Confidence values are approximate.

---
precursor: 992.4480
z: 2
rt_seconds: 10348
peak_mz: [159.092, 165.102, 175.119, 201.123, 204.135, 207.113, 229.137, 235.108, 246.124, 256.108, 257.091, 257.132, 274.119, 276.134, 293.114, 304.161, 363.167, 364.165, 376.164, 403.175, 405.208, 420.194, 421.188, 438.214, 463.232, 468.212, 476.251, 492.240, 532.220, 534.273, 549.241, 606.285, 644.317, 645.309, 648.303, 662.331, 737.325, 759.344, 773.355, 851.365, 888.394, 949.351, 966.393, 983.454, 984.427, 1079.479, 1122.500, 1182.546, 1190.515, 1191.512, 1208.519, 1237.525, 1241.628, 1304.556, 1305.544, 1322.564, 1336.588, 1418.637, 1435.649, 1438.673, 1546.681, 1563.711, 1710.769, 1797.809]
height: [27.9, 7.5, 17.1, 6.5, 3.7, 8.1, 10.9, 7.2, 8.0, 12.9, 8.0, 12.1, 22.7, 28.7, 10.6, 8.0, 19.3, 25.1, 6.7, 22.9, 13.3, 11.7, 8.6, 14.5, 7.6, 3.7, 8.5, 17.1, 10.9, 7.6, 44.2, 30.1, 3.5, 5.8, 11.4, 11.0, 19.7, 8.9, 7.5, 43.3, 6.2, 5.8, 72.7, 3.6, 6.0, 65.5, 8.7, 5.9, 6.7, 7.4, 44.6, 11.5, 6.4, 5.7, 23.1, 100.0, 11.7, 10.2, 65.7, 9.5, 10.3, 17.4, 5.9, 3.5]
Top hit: WSFQLNELDNMNSTER
Match probability: 99%
Chemical formula: C84H126N24O30S; Mass error: +1.1 ppm; Intensity explained: 80%; Bond coverage: 15 of 15; Protein match: AT-rich interactive domain-containing protein 4A (ARID4A, P29374); Organism: Homo sapiens; Neutral mass: 1982.881 Da; Order not shown by the fragments: none
Labelled peaks:
* 175.119 = y1
* 304.161 = y2
* 405.208 = y3
* 492.240 = y4
* 606.285 = y5
* 737.325 = y6
* 851.365 = y7
* 966.393 = y8
* 1079.479 = y9
* 1208.519 = y10
* 1322.564 = y11
* 1435.649 = y12
* 1563.711 = y13
* 1710.769 = y14
* 1797.809 = y15
* 274.119 = b2
* 421.188 = b3
* 549.241 = b4
* 662.331 = b5
* 1190.515 = y10-18
* 1304.556 = y11-18
* 1305.544 = y11-17
* 1418.637 = y12-17
* 1546.681 = y13-17
* 773.355 = y13-18^2
* 256.108 = b2-18
* 403.175 = b3-18
* 532.220 = b4-17
* 644.317 = b5-18
* 645.309 = b5-17
* 759.344 = b6-17
* 888.394 = b7-17
* 246.124 = a2
* 207.113 = int(SF-28)
* 235.108 = int(SF)
* 276.134 = int(FQ)
* 363.167 = int(SFQ)
* 476.251 = int(SFQL)
* 159.092 = imm. W
* 1191.512 = y10-18+i

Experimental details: Material from Homo sapiens was analysed. Cleavage enzyme: trypsin. MS/MS fragmentation: HCD.